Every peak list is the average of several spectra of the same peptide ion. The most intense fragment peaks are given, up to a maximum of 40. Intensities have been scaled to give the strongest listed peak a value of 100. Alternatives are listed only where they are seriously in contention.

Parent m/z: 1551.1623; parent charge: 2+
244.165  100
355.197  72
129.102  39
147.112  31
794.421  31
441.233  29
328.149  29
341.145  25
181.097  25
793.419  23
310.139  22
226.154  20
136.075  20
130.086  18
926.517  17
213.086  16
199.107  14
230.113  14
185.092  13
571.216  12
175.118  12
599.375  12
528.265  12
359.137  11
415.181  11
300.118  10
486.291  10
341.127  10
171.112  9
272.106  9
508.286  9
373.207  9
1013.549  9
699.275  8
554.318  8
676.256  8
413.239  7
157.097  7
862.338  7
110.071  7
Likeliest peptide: C[Pyro-carbamidomethyl]KSPDQYGDNC[Carbamidomethyl]EVC[Carbamidomethyl]GATYSPTELIEPK
Assignment confidence: 0.90
Also possible: n/a
Mods: cyclised carbamidomethylation on C1, carbamidomethylation on C11 and carbamidomethylation on C14
Calculated monoisotopic mass: 3100.3100 Da
Intensity explained: 87%
Cleavages seen: 12 of 26
Source protein: Methionine--tRNA ligase (metG, P00959)
Organism: Escherichia coli
Stretches of unproven order: C1-K2, P4-D5, G8-Y18, P20-E22
Peaks accounted for:
129.102,y1-H2O
130.086,y1-NH3
136.075,immonium Y
147.112,y1
157.097,int(SP-CO)
171.112,int(PT-CO)
181.097,int(PT-H2O)
185.092,int(SP)
199.107,int(PT)
213.086,int(PD)
226.154,y2-H2O
230.113,int(GAT)
244.165,y2
272.106,b2
300.118,int(SPD)
310.139,int(PTE-H2O)
328.149,int(PTE)
341.127,b3-H2O
341.145,int(PDQ)
355.197,y3-H2O
359.137,b3
373.207,y3
415.181,int(SPTE)
441.233,int(PTEL)
486.291,y4
554.318,int(PTELI)
571.216,b5
599.375,y5
676.256,int(PDQYGD)
699.275,b6
862.338,b7
926.517,y8
1013.549,y9

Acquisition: Source species: Escherichia coli. Fragment ions were generated by HCD.